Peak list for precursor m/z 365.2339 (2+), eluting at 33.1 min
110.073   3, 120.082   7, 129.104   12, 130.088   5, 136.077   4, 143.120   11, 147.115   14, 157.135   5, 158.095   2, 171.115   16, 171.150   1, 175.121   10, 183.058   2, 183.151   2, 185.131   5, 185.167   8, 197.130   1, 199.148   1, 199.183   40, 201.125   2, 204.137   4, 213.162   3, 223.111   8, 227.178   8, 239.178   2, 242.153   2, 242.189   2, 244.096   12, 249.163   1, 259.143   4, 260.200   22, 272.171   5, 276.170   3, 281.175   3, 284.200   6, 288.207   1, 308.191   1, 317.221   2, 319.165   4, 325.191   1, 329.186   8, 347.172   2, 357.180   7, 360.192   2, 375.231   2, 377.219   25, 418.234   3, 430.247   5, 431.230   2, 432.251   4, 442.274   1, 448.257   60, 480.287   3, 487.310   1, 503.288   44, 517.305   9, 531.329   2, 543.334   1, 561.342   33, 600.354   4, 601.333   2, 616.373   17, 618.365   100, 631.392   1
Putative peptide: IIAGDIK - high
Mods: none
Chemical formula: C33H60N8O10
Bonds covered: 6 of 6
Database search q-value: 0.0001
Observed mass: 728.453 Da
Residues the ladder does not order: none
Fragment matches:
110.073   3 = ?, 120.082   7 = ?, 129.104   12 = y1-H2O, 130.088   5 = y1-NH3, 136.077   4 = ?, 143.120   11 = ?, 147.115   14 = y1, 157.135   5 = ?, 158.095   2 = ?, 171.115   16 = ?, 171.150   1 = ?, 175.121   10 = ?, 183.058   2 = ?, 183.151   2 = ?, 185.131   5 = ?, 185.167   8 = ?, 197.130   1 = ?, 199.148   1 = ?, 199.183   40 = a2, 201.125   2 = ?, 204.137   4 = ?, 213.162   3 = ?, 223.111   8 = ?, 227.178   8 = b2, 239.178   2 = ?, 242.153   2 = internal IAG, 242.189   2 = y2-H2O, 244.096   12 = internal AGD, 249.163   1 = ?, 259.143   4 = ?, 260.200   22 = y2, 272.171   5 = ?, 276.170   3 = ?, 281.175   3 = ?, 284.200   6 = ?, 288.207   1 = ?, 308.191   1 = ?, 317.221   2 = ?, 319.165   4 = ?, 325.191   1 = ?, 329.186   8 = ?, 347.172   2 = ?, 357.180   7 = internal IAGD, 360.192   2 = ?, 375.231   2 = y3, 377.219   25 = ?, 418.234   3 = ?, 430.247   5 = ?, 431.230   2 = ?, 432.251   4 = y4, 442.274   1 = ?, 448.257   60 = ?, 480.287   3 = ?, 487.310   1 = ?, 503.288   44 = y5, 517.305   9 = ?, 531.329   2 = ?, 543.334   1 = ?, 561.342   33 = ?, 600.354   4 = ?, 601.333   2 = ?, 616.373   17 = y6, 618.365   100 = ?, 631.392   1 = ?

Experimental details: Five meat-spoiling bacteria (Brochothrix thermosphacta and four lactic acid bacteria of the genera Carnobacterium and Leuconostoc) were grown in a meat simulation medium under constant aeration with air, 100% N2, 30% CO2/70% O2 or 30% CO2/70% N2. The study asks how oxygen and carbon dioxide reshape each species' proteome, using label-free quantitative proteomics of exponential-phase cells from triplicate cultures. Digestion: trypsin. The peptide ions were fragmented by HCD; the mass spectrometer was Q Exactive HF-X.